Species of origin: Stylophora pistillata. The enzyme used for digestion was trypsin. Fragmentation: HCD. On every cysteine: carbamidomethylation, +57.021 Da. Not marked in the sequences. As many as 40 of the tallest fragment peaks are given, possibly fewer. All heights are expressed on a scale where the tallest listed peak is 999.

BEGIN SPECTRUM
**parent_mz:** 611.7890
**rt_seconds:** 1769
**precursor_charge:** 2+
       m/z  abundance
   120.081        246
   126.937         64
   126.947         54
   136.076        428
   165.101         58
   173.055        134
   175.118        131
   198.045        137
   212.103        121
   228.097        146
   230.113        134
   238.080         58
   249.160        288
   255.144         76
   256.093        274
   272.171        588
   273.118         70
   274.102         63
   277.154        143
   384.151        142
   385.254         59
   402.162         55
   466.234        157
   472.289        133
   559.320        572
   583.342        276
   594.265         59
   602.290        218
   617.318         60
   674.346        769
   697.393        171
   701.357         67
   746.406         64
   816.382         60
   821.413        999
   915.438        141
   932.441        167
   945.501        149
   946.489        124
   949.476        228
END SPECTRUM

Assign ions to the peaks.
175.12 (y1 +R), 272.17 (y2 +P), 385.25 (y3 +I), 472.29 (y4 +S), 559.32 (y5 +S), 674.35 (y6 +D), 821.41 (y7 +F), 949.48 (y8 +Q), 173.06 (b2 +DG), 274.10 (b3 +T), 402.16 (b4 +Q), 255.14 (y2-17), 932.44 (y8-17), 466.23 (y8-18^2), 256.09 (b3-18), 384.15 (b4-18), 212.10 (internal TQ-18), 230.11 (internal TQ), 120.08 (imm(F))

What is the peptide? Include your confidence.
#1 DGTQFDSSIPR (confidence 99%)

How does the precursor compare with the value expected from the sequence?
The m/z calculates to 611.7886, so the error is +0.7 ppm.

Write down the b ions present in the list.
b2, b3 and b4.

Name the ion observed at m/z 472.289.
m/z 472.289 is identified as y4, representing the last 4 residues (SIPR), charge 1+.